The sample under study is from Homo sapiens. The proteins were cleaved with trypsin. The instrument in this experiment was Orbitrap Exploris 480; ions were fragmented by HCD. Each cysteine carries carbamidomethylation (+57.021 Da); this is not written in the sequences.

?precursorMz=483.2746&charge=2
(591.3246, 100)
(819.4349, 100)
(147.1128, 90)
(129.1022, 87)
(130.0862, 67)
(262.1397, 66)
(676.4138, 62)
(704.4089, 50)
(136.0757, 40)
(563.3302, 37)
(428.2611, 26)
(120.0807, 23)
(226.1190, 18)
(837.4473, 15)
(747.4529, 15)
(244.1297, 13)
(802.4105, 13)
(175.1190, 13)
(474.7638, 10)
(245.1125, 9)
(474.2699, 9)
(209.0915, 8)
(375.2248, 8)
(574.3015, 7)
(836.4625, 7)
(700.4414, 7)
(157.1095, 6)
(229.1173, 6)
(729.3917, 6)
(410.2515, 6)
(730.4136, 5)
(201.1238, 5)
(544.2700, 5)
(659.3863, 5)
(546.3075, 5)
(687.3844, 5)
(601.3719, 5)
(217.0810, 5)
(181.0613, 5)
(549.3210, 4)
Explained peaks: 147.11: y1+ +K, 262.14: y2+ +D, 375.22: y3+ +L, 428.26: b4+, 591.32: b5+ +Y, 704.41: b6+ +L, 819.43: b7+ +D, 129.10: y1-H2O+, 130.09: y1-NH3+, 244.13: y2-H2O+, 245.11: y2-NH3+, 410.25: b4-H2O+, 574.30: b5-NH3+, 687.38: b6-NH3+, 802.41: b7-NH3+, 563.33: a5+, 676.41: a6+, 474.27: parent-H2O++, 474.76: parent-NH3++, 201.12: int LD-CO, 229.12: int LD, 136.08: imm. Y
Leading candidate: RLASYLDK
Conf.: 98%
Mods: none
Calculated monoisotopic mass: 964.5342 Da
Bonds covered: 4 of 7
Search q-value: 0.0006
Measured neutral mass: 964.535 Da
Order not shown by the fragments: R1-S4